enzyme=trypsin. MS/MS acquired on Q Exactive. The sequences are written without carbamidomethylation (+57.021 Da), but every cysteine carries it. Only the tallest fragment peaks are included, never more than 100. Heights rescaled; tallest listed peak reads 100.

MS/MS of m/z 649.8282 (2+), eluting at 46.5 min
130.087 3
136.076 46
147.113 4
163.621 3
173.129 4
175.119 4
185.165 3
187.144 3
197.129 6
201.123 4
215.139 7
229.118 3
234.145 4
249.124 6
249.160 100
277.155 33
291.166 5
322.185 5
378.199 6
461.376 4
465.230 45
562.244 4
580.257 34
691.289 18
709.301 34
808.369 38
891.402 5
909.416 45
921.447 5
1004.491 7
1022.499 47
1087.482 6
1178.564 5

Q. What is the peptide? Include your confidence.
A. YILTVEN(deam)SSGSK
P(correct): 99%

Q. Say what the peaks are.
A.
m/z 130.087: y1-17
m/z 136.076: imm Y
m/z 147.113: y1
m/z 173.129: TV-28 internal
m/z 187.144: LT-28 internal
m/z 197.129: LT-18 internal
m/z 201.123: TV internal
m/z 215.139: LT internal
m/z 229.118: VE internal
m/z 234.145: y2
m/z 249.160: a2
m/z 277.155: b2
m/z 291.166: y3
m/z 378.199: y4
m/z 465.230: y5
m/z 562.244: y6-18
m/z 580.257: y6
m/z 691.289: y7-18
m/z 709.301: y7
m/z 808.369: y8
m/z 891.402: y9-18
m/z 909.416: y9
m/z 921.447: b8
m/z 1004.491: y10-18
m/z 1022.499: y10